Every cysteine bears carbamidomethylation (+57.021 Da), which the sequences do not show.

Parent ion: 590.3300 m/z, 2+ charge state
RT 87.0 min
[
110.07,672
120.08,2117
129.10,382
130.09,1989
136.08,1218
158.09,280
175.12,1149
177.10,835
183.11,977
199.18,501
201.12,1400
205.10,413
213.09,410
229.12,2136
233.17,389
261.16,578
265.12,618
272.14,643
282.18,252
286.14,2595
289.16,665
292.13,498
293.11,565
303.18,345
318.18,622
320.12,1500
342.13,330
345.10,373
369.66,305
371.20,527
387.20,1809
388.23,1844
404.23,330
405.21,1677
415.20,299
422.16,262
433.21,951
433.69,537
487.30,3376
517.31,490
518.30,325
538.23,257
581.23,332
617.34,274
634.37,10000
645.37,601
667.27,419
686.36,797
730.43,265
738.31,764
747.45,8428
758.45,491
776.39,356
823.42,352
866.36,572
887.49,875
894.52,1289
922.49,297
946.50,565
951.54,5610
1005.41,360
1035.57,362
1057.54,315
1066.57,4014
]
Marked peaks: 175.12 [y1] | 289.16 [y2] | 388.23 [y3] | 487.30 [y4] | 634.37 [y5] | 747.45 [y6] | 894.52 [y7] | 951.54 [y8] | 1066.57 [y9] | 229.12 [b2] | 286.14 [b3] | 433.21 [b4] | 158.09 [y1-NH3] | 272.14 [y2-NH3] | 371.20 [y3-NH3] | 617.34 [y5-NH3] | 730.43 [y6-NH3] | 415.20 [b4-H2O] | 201.12 [a2] | 405.21 [a4] | 177.10 [int. GF-CO] | 205.10 [int. GF] | 233.17 [int. FL-CO] | 261.16 [int. FL] | 318.18 [int. GFL] | 320.12 [int. DGF] | 120.08 [immonium F]
Candidate sequences:
1. LDGFLFVVNR (99%)
Share of listed intensity explained: 72%; Protein: Nuclear receptor coactivator 3 (NCOA3, Q9Y6Q9); Residues: 121-130; Protein's organism: Homo sapiens; Observed mass: 1178.645 Da; Residues the ladder does not order: none

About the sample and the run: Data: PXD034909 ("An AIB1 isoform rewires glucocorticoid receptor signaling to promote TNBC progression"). Source species: Homo sapiens. The sample: strain: HEK-293T; material: cells; genotype: transient overexpression of murine AIB1 exon 5 skipped isoform (AIB1∆5); time: 24 h after transfection; treatment: pull-down with anti-AIB1 antibody; extract: AIB1 immunoprecipitate. The digest was prepared with trypsin. MS2 spectra: HCD, acquired on Orbitrap Fusion Lumos.